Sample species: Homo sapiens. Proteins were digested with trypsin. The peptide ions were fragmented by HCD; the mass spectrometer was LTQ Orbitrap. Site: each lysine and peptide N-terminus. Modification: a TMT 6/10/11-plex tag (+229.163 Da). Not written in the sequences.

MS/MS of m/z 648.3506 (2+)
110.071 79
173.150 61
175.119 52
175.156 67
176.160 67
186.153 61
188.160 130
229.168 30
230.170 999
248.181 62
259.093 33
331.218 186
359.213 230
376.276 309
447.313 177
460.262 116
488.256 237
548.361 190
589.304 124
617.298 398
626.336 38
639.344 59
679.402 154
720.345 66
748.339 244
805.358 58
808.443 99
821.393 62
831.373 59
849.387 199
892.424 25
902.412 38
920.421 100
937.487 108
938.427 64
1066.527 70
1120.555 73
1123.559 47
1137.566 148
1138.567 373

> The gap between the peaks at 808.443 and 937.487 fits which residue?
Gap of 129.044 observed, consistent with residue mass 129.043 for glutamate (E).

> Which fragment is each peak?
376.276 -> y1; 447.313 -> y2; 548.361 -> y3; 679.402 -> y4; 808.443 -> y5; 937.487 -> y6; 359.213 -> b1; 488.256 -> b2; 617.298 -> b3; 748.339 -> b4; 849.387 -> b5; 920.421 -> b6; 831.373 -> b5-H2O; 902.412 -> b6-H2O; 331.218 -> a1; 460.262 -> a2; 589.304 -> a3; 720.345 -> a4; 821.393 -> a5; 892.424 -> a6; 639.344 -> parent-H2O++; 259.093 -> EE internal; 230.170 -> intact tag

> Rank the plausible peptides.
EEEMTAK (99%)

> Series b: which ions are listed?
b1, b2, b3, b4, b5 and b6.

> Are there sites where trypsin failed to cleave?
No missed cleavages.

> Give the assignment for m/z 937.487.
m/z 937.487 is assigned as y6, that is, the last 6 residues (EEMTAK), charge 1+.

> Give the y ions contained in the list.
y1, y2, y3, y4, y5 and y6.